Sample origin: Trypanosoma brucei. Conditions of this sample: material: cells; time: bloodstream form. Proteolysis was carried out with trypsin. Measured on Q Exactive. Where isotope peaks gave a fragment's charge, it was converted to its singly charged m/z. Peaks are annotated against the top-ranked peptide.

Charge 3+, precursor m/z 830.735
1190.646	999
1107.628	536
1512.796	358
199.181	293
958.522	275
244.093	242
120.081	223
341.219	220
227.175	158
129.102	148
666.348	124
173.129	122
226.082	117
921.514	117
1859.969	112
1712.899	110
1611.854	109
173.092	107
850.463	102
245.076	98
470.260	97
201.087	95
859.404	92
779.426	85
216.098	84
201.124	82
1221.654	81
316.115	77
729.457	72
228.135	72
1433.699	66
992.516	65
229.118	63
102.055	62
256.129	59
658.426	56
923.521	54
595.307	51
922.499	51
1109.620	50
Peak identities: y6 = 658.426, y7 = 729.457, y11 = 1107.628, y12 = 1221.654, y15 = 1512.796, y16 = 1611.854, y17 = 1712.899, y18 = 1859.969, b2 = 201.087, b3 = 316.115, a2 = 173.092, immonium E = 102.055, immonium F = 120.081
Suggested sequence: AEDEGEFTVGSFNPSGHAIVLASR
Confidence: 90%
Next best: none in contention
Molecular formula: C108H164N30O38 | Precursor neutral mass: 2489.183 Da | Residues the ladder does not order: A1-E2, E4-E6, G10-F12, P14-H17, I19-R24